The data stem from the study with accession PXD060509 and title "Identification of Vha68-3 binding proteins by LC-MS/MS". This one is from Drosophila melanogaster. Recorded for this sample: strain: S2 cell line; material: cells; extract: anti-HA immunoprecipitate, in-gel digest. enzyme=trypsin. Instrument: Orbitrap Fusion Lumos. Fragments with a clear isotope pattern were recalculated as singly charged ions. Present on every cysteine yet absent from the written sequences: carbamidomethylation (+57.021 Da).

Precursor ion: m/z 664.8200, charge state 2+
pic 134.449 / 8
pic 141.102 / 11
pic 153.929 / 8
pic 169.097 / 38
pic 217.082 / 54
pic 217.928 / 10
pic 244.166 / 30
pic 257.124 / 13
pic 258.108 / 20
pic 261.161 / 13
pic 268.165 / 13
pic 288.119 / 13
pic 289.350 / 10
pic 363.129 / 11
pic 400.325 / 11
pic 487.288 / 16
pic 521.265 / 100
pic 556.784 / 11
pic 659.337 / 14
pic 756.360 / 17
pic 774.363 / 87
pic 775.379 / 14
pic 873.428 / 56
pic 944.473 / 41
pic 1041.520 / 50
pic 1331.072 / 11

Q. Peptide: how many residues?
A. Number of residues: 14.

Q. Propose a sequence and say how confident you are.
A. TDAPAVN(deam)GDAATPK - 99%

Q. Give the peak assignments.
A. 141.102 = int AP-CO, 169.097 = int AP, 217.082 = b2, 244.166 = y2, 258.108 = int DAA, 268.165 = int PAV, 288.119 = b3, 487.288 = y5, 521.265 = y11²⁺, 556.784 = y12²⁺, 659.337 = y7, 756.360 = y8-H2O, 774.363 = y8, 873.428 = y9, 944.473 = y10, 1041.520 = y11

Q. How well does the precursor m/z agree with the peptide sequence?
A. m/z calculated: 664.8201. Resulting error: -0.1 ppm.

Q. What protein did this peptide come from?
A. A-kinase anchor protein 200 (Akap200, Q9VLL3), residues 38 to 51.

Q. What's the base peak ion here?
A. That peak, m/z 521.265, is y11²⁺: the last 11 residues (PAVNGDAATPK), charge 2+.

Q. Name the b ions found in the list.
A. b2 and b3.